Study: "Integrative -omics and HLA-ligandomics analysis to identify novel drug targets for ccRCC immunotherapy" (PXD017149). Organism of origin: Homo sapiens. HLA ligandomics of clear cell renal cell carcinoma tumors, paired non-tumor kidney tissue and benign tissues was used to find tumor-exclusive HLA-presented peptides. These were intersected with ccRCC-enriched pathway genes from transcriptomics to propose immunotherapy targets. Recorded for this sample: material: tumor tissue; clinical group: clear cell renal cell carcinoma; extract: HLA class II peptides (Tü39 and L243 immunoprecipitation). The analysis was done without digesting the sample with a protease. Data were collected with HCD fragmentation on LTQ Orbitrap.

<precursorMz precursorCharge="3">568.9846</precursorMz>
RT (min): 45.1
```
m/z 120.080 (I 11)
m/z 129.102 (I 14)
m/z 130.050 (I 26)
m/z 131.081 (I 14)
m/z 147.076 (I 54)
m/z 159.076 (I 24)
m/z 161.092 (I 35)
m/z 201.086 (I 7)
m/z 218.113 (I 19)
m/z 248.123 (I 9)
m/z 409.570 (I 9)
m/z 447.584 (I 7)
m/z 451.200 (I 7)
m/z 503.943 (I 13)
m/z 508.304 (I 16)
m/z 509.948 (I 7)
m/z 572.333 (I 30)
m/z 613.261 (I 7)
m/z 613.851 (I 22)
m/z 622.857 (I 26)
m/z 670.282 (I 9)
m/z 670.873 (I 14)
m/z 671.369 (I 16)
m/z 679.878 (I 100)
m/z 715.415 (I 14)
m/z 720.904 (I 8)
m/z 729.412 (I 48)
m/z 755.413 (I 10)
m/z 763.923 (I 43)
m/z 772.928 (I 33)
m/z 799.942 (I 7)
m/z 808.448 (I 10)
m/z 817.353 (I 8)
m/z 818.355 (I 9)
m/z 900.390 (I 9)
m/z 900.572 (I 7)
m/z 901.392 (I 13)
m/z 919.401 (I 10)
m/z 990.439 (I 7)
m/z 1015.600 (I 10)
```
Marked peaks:
679.878,b11++
729.412,b12++
763.923,b13-H2O++
161.092,y2
772.928,b13++
572.333,b9++
622.857,b10++
159.076,SA internal
613.851,b10-H2O++
508.304,b8++
671.369,b11-NH3++
131.081,SA-CO internal
129.102,b2++
670.873,b11-H2O++
120.080,Imm-F
808.448,b14++
1015.600,b8
248.123,y3
720.904,b12-NH3++
900.572,b7
Suggested sequence: KKRNFILDQTNVSAA
Conf.: 99%
Monoisotopic mass: 1703.9319 Da
Error: +0.1 ppm
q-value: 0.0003
From protein: Heterogeneous nuclear ribonucleoprotein U (HNRNPU, Q00839)
Taxon: Homo sapiens
Neutral mass: 1703.932 Da